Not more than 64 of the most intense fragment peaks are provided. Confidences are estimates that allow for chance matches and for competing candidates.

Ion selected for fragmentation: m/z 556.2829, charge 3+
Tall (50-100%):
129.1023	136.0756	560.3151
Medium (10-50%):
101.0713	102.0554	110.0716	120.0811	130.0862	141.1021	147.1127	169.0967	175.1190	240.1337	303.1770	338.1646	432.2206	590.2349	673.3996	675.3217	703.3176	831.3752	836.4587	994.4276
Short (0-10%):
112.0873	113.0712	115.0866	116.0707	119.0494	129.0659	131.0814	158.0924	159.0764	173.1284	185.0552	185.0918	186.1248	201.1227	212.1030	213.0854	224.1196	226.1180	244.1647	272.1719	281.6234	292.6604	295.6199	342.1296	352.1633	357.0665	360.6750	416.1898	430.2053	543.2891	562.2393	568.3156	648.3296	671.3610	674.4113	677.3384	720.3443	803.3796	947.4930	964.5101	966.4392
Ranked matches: {"TGRDC[Carbamidomethyl]IQYIKEQR": "confident, 99%"}
Mods: carbamidomethylation on C5; Backbone bonds with an ion: 11 of 12; From protein: Structural maintenance of chromosomes protein 1A (SMC1A, Q14683); Species: Homo sapiens
Fragment ions: 136.0756: immonium Y; 560.3151: y4; 303.1770: y2; 590.2349: b5; 673.3996: y5; 175.1190: y1; 836.4587: y6; 831.3752: b7; 703.3176: b6; 101.0713: immonium Q; 432.2206: y3; 675.3217: a6; 102.0554: immonium E; 158.0924: b3++; 803.3796: a7; 947.4930: y7-NH3; 430.2053: b4; 562.2393: a5; 131.0814: a2; 112.0873: immonium R-NH3; 543.2891: y4-NH3; 416.1898: b7++; 159.0764: b2; 352.1633: b6++; 295.6199: b5++

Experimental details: Sample from Homo sapiens. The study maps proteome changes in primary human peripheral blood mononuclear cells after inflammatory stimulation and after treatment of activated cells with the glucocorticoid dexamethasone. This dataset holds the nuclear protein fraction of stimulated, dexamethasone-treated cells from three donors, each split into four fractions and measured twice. The sample: material: peripheral blood mononuclear cells; treatment: inflammatory stimulation plus dexamethasone; extract: nuclear proteins; method: Q Exactive LC-MS/MS. Proteins were subjected to digestion with trypsin. Fragmentation was carried out by HCD.